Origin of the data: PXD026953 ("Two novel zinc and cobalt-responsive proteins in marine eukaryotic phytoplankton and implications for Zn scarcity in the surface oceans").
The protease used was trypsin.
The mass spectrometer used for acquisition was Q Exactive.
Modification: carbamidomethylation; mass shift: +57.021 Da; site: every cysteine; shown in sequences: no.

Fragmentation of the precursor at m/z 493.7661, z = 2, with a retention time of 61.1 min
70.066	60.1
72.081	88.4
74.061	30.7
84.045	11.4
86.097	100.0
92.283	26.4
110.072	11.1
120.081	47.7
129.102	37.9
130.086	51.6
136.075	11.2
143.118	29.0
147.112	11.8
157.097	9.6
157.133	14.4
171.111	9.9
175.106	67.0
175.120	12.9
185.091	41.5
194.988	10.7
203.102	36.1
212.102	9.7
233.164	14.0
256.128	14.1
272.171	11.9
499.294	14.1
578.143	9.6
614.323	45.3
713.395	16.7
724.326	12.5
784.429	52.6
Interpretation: TTAVDNLPR (99%)
Modified residues: none | Precursor mass error: -1.6 ppm | Matched intensity: 69% | Bond coverage: 6 of 8 | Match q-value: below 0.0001 | Observed mass: 985.518 Da
Identified fragments:
* 175.120 = y1
* 272.171 = y2
* 499.294 = y4
* 614.323 = y5
* 713.395 = y6
* 784.429 = y7
* 203.102 = b2
* 185.091 = b2-H2O
* 256.128 = b3-H2O
* 74.061 = a1
* 175.106 = a2
* 143.118 = int(AV-CO)
* 171.111 = int(AV)
* 70.066 = imm(P)
* 72.081 = imm(V)
* 86.097 = imm(L/I)